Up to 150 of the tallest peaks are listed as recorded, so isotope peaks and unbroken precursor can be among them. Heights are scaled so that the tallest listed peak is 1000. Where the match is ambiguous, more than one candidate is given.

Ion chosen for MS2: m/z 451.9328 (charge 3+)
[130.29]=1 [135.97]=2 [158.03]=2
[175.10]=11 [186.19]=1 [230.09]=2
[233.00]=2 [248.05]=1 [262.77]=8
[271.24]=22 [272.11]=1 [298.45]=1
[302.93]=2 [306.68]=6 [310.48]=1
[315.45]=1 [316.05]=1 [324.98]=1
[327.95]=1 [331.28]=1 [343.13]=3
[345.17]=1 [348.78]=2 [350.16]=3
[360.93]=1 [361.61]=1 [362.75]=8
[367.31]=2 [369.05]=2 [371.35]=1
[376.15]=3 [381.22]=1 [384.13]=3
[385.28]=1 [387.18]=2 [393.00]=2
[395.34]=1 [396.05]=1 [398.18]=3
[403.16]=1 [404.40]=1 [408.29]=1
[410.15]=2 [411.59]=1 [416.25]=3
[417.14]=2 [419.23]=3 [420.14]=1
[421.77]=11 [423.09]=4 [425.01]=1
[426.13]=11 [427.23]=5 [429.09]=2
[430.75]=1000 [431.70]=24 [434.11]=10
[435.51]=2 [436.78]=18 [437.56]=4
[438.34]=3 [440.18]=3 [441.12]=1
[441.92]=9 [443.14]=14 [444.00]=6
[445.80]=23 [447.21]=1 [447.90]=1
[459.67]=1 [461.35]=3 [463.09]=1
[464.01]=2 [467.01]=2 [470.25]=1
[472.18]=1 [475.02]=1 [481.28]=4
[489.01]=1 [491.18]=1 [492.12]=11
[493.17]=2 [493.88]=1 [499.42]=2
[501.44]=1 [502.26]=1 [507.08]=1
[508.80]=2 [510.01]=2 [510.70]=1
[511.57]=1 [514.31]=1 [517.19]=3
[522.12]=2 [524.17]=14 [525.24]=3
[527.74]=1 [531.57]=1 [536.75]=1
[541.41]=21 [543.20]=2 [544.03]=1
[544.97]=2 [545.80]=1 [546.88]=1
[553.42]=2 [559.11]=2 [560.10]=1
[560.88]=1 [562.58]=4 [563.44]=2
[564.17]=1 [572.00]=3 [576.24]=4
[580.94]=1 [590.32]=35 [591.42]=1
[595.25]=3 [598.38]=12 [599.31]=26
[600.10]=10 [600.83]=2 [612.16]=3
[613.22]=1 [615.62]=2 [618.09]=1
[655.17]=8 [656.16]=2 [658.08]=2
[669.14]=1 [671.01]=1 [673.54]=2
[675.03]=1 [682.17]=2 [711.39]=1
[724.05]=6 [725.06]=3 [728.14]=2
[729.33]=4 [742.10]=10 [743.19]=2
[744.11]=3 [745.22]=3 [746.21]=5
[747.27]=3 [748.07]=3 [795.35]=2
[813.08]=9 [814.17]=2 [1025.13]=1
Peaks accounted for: 271.24 -> y4++; 445.80 -> prec-H2O+++; 541.41 -> y4; 590.32 -> b8++
Possible identities:
#1 (+229.16)-YVYSAPLRR (90%)
Modifications: a TMT 6/10/11-plex tag on the N-terminus | Monoisotopic mass: 1352.7768 Da | Explained intensity: 6% | Bonds covered: 2 of 8 | Taxon: Mus musculus | Residues the ladder does not order: Y1-A5, P6-R8

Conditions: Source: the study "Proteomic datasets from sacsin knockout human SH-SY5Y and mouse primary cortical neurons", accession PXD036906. Origin (species): Mus musculus. Digestion was done with trypsin. Frag. method: CID. Fragment m/z values are accurate only to about 0.5.